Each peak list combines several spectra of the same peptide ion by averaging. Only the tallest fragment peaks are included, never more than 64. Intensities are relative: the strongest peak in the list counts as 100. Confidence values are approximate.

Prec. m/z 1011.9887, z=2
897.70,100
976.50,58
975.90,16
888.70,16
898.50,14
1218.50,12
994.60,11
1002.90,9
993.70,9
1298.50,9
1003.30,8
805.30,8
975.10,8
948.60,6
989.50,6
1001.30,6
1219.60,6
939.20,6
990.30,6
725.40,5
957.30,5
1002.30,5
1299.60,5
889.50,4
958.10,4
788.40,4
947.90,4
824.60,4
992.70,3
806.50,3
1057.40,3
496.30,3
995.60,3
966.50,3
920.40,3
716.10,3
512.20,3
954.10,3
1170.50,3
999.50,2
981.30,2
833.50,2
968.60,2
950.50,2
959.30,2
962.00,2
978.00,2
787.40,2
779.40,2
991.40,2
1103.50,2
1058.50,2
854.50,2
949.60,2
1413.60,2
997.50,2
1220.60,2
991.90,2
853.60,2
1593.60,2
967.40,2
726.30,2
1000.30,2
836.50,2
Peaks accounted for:
- y6, 805.30
- y7, 920.40
- y8, 1057.40
- y9, 1170.50
- y10, 1298.50
- y15++, 897.70
- b7, 725.40
- b9, 966.50
- b10, 1103.50
- b11, 1218.50
- y6-H2O, 787.40
- b9-H2O, 948.60
- precursor-H2O++, 1002.90
- b7 isotope, 726.30
- b9-H2O isotope, 949.60
- b9 isotope, 967.40
- y8 isotope, 1058.50
- b11 isotope, 1219.60
- y10 isotope, 1299.60
Matches:
1. TKPGPEDKLHDQC[Carbamidomethyl]SPWK, probability 0.99
Modified residues: carbamidomethylation on C13
Elemental formula: C88H135N25O28S
Calculated monoisotopic mass: 2021.9629 Da
Bonds covered: 6 of 16
Order not fixed by the main ion series: T1-K2, P3-D7, Q12-K17

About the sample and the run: The sample derives from Rattus norvegicus. Fragmentation by CID. MS2 resolution: low (0.5 m/z tolerance).